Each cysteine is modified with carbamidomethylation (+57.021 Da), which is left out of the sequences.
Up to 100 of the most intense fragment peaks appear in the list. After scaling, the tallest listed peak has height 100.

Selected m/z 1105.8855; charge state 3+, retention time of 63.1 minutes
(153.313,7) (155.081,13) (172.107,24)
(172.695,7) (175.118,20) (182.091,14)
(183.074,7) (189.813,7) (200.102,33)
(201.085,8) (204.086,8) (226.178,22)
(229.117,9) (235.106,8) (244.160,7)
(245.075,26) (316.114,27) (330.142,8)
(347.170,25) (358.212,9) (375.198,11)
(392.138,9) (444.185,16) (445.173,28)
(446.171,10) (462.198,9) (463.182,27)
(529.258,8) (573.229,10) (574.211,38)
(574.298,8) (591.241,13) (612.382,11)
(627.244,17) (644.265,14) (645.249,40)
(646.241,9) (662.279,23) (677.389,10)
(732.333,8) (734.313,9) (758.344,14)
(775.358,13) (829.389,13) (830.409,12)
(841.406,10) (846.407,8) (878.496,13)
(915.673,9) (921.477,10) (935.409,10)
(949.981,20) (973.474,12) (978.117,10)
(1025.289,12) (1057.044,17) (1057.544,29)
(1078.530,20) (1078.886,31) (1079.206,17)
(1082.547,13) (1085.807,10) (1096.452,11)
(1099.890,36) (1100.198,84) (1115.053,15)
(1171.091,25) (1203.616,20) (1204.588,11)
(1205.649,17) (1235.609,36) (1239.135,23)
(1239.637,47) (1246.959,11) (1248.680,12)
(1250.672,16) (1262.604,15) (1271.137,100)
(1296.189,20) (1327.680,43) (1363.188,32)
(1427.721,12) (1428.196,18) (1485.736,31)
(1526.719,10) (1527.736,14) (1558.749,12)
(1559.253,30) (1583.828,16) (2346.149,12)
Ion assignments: none made
Ranking: no peptide assigned
Neutral mass: 3314.635 Da

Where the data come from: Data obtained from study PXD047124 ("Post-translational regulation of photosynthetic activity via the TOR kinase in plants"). Sample organism: Nicotiana benthamiana. Sample details: material: leaf; treatment: AZD-8055 (TOR inhibitor); dose: 10 µM. Protease for the digest: trypsin. Setup: Q Exactive, HCD.